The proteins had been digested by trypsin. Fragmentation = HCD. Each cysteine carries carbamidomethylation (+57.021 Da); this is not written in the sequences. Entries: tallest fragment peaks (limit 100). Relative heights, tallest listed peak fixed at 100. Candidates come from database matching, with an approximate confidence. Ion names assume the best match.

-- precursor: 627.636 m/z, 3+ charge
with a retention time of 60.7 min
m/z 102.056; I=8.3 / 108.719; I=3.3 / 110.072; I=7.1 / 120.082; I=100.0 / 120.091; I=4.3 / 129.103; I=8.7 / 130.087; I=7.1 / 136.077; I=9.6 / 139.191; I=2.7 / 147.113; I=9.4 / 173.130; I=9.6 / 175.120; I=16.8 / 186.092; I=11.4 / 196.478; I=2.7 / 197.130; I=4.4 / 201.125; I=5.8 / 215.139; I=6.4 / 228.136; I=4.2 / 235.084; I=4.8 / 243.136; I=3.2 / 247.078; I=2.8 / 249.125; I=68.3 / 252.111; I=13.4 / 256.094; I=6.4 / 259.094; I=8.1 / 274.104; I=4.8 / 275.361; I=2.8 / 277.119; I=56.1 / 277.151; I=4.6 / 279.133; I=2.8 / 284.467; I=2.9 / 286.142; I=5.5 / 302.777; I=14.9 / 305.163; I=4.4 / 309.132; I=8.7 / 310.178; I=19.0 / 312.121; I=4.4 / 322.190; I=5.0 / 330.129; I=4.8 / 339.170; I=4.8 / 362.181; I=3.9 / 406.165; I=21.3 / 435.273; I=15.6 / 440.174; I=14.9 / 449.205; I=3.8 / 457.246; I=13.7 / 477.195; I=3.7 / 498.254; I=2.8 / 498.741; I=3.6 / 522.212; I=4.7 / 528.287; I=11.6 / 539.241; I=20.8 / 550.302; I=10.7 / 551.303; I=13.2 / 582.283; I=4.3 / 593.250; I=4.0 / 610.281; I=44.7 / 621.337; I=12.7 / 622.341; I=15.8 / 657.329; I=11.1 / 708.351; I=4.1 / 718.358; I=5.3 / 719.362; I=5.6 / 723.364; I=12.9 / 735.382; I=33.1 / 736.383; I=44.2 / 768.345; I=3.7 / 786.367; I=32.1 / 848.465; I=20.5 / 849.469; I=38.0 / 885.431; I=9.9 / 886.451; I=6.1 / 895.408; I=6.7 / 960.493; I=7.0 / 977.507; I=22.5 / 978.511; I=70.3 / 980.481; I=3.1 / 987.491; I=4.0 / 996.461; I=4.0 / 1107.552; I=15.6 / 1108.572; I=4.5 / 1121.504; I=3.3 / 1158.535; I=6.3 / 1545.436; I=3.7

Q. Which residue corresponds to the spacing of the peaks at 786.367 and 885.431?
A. The separation is 99.064, consistent with valine (V) at residue mass 99.068.

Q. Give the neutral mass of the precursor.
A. It comes to 1879.886 Da, via (m/z − 1.00728) × 3.

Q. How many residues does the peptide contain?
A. Peptide length = 17 residues.

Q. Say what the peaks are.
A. [(147.113, "y1 +K"), (310.178, "y2 +Y"), (457.246, "y3 +F"), (528.287, "y4 +A"), (657.329, "y5 +E"), (786.367, "y6 +E"), (885.431, "y7 +V"), (1158.535, "y10 +GDT"), (252.111, "b2 +NH"), (309.132, "b3 +G"), (440.174, "b4 +M"), (539.241, "b5 +V"), (610.281, "b6 +A"), (723.364, "b7 +L"), (362.181, "b7++"), (895.408, "b9 +GD"), (996.461, "b10 +T"), (498.741, "b10++"), (129.103, "y1-H2O"), (130.087, "y1-NH3"), (235.084, "b2-NH3"), (522.212, "b5-NH3"), (593.250, "b6-NH3"), (582.283, "a6"), (256.094, "int. GDT-H2O"), (274.104, "int. GDT"), (286.142, "int. LGD"), (312.121, "int. EEA-H2O"), (330.129, "int. EEA"), (102.056, "immonium E"), (110.072, "immonium H"), (120.082, "immonium F"), (136.077, "immonium Y")]

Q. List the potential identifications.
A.
  NHGMVALGDTVEEAFYK (prob. 99%)
Apparently also in the isolation window: FEELNADLFR, 2+, precursor 627.32. Ions: y1 175.120, b2 277.119, y2 322.190, b3 406.165, y3 435.273, y4 550.302, y5 621.337, y6 735.382, y7 848.465, y8 977.507